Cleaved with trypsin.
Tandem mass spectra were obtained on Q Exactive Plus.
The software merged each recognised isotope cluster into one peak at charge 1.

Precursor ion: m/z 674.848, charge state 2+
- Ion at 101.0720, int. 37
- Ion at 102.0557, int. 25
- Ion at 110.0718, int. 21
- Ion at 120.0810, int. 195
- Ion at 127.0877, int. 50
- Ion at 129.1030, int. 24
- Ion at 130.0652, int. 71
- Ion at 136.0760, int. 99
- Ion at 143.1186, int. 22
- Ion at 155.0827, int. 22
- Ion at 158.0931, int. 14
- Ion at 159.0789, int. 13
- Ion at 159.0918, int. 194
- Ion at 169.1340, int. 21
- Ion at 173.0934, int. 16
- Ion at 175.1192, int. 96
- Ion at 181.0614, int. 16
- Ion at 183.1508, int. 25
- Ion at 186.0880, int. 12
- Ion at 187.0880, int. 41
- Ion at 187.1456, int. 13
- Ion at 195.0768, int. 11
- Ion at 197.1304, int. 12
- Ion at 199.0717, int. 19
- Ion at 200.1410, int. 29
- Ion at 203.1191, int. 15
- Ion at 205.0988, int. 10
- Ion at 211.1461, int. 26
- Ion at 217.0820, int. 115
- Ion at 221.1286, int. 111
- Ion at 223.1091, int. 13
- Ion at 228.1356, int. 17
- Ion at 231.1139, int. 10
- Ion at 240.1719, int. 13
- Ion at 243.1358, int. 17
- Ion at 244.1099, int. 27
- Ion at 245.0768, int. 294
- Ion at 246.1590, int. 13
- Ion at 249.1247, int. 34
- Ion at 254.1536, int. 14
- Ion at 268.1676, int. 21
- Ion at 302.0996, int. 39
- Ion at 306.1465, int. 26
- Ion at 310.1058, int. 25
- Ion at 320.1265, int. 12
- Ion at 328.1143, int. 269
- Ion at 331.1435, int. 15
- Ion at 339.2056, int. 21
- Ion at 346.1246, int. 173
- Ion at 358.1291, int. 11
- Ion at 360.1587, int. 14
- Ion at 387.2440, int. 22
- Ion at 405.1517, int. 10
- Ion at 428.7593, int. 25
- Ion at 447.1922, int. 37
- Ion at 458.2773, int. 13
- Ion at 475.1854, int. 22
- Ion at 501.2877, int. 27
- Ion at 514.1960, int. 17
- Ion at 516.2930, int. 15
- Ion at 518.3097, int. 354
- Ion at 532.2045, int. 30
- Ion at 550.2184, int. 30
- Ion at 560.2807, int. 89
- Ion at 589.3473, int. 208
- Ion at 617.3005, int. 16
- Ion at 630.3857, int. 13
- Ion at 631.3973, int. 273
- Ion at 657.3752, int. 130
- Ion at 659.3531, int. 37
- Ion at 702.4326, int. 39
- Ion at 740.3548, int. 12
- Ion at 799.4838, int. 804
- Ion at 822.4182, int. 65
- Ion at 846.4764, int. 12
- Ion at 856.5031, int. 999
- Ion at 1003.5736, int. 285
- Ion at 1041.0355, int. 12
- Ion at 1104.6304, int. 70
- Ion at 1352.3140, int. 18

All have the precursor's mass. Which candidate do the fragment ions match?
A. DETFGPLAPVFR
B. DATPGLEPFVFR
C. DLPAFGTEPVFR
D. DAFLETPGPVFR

Pick A, DETFGPLAPVFR. Totals of matched b and y ions: 12 for A, 1 for B, 2 for C and 2 for D.

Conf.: 0.99
Assigned peaks: y8 856.5031, y7 799.4838, y4 518.3097, b2 245.0768, y9 1003.5736, b3-H2O 328.1143, y5 589.3473, Imm-F 120.0810, b3 346.1246, a2 217.0820, TF-CO internal 221.1286, y1 175.1192, y10 1104.6304, GP-CO internal 127.0877, y6 702.4326, TF internal 249.1247, b5-H2O 532.2045, b5 550.2184, y4-NH3 501.2877, TFG internal 306.1465, PL internal 211.1461, PL-CO internal 183.1508, Imm-E 102.0557, y8 2+ 428.7593, GP internal 155.0827, b4-H2O 475.1854, GPL internal 268.1676, GPLA internal 339.2056, PV-CO internal 169.1340, y1-NH3 158.0931, PV internal 197.1304, TF-H2O internal 231.1139, FG internal 205.0988